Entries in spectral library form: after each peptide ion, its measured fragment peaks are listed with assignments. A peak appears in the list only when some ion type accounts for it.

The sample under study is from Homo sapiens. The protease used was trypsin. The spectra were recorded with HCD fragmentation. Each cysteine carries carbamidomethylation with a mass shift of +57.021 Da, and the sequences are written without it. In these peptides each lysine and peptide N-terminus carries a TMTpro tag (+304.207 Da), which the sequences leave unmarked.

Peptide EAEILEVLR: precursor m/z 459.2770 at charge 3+
[634.338]=1.000 "b3"
[516.313]=0.598 "y4"
[629.396]=0.542 "y5"
[505.296]=0.343 "b2"
[175.119]=0.321 "y1"
[387.271]=0.270 "y3"
[434.259]=0.255 "b1"
[747.422]=0.240 "b4"
[606.344]=0.180 "a3"
[271.176]=0.130 "y2-NH3"
[243.134]=0.128 "internal EI"
[742.480]=0.104 "y6"
[288.203]=0.088 "y2"
[215.139]=0.082 "internal EI-CO"
[498.303]=0.070 "y4-H2O"
[158.092]=0.064 "y1-NH3"
[719.428]=0.060 "a4"
[342.202]=0.052 "internal LEV"
[477.302]=0.044 "a2"
[201.123]=0.041 "internal EV-CO"
[229.118]=0.040 "internal EV"
[199.180]=0.038 "internal IL-CO"
[370.244]=0.035 "y3-NH3"
[185.165]=0.034 "internal VL-CO"
[213.159]=0.029 "internal VL"
[406.264]=0.024 "a1"
[305.216]=0.024 "intact tag"
[227.175]=0.021 "internal IL"
[112.087]=0.020 "imm R-NH3"
[499.286]=0.020 "y4-NH3"
[201.087]=0.019 "internal AE"
[729.409]=0.017 "b4-H2O"
[860.507]=0.016 "b5"
[616.329]=0.014 "b3-H2O"
[356.219]=0.014 "internal EIL"
[487.285]=0.013 "b2-H2O"
[612.366]=0.013 "y5-NH3"
[211.108]=0.011 "internal EV-H2O"
[157.108]=0.010 "y1-H2O"
[611.386]=0.010 "y5-H2O"
Certainty: high

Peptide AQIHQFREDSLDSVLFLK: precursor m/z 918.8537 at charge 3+
[451.321]=1.000 "y1"
[873.454]=0.425 "b12++ isotope"
[305.216]=0.295 "intact tag"
[564.404]=0.276 "y2"
[711.475]=0.276 "y3"
[872.949]=0.215 "b12++"
[715.376]=0.193 "b9++"
[1297.715]=0.179 "b8-NH3"
[504.311]=0.160 "b2"
[110.071]=0.157 "imm H"
[907.962]=0.155 "b13-NH3++"
[824.560]=0.133 "y4"
[376.252]=0.129 "b1"
[120.081]=0.121 "imm F"
[916.471]=0.115 "b13++"
[617.397]=0.114 "b3"
[966.000]=0.108 "b14++"
[957.499]=0.098 "b14-NH3++"
[1010.663]=0.094 "y6"
[1022.546]=0.077 "b15++"
[754.454]=0.063 "b4"
[957.000]=0.058 "b14-H2O++"
Certainty: high

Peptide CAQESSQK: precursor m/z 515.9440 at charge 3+
[451.322]=1.000 "y1"
[465.247]=0.475 "b1"
[536.282]=0.384 "b2"
[664.341]=0.304 "b3"
[305.215]=0.177 "intact tag"
[579.381]=0.149 "y2"
[666.415]=0.145 "y3"
[562.357]=0.140 "y2-NH3"
[281.680]=0.129 "y2-NH3++"
[793.381]=0.073 "b4"
[649.389]=0.072 "y3-NH3"
Certainty: high

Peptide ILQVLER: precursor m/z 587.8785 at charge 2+
[175.119]=1.000 "y1"
[659.441]=0.669 "b3"
[418.300]=0.417 "b1"
[531.383]=0.356 "b2"
[757.455]=0.234 "y6"
[341.218]=0.199 "internal LQV"
[305.215]=0.158 "intact tag"
[390.304]=0.136 "a1"
[304.161]=0.135 "y2"
[287.134]=0.117 "y2-NH3"
[158.092]=0.112 "y1-NH3"
[400.217]=0.111 "y3-NH3"
[871.589]=0.093 "b5"
[644.372]=0.079 "y5"
[516.313]=0.075 "y4"
[417.244]=0.071 "y3"
[112.087]=0.057 "imm R-NH3"
[1000.630]=0.056 "b6"
Certainty: high

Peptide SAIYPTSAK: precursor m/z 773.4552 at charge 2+
[807.488]=1.000 "y5"
[576.367]=0.817 "b3"
[739.430]=0.677 "b4"
[463.284]=0.585 "b2"
[970.552]=0.358 "y6"
[392.247]=0.272 "b1"
[451.320]=0.261 "y1"
[548.372]=0.213 "a3"
[609.389]=0.203 "y3"
[711.436]=0.182 "a4"
[305.214]=0.170 "intact tag"
[522.357]=0.144 "y2"
[710.436]=0.096 "y4"
[435.289]=0.095 "a2"
[789.478]=0.064 "y5-H2O"
[937.531]=0.063 "b6"
[1083.636]=0.060 "y7"
[445.274]=0.058 "b2-H2O"
[1154.672]=0.051 "y8"
[364.252]=0.048 "a1"
[1095.601]=0.047 "b8"
[1024.562]=0.038 "b7"
[1006.555]=0.032 "b7-H2O"
[136.075]=0.032 "imm Y"
[692.425]=0.023 "y4-H2O"
[721.421]=0.022 "b4-H2O"
[1077.585]=0.022 "b8-H2O"
[952.541]=0.021 "y6-H2O"
Certainty: fairly high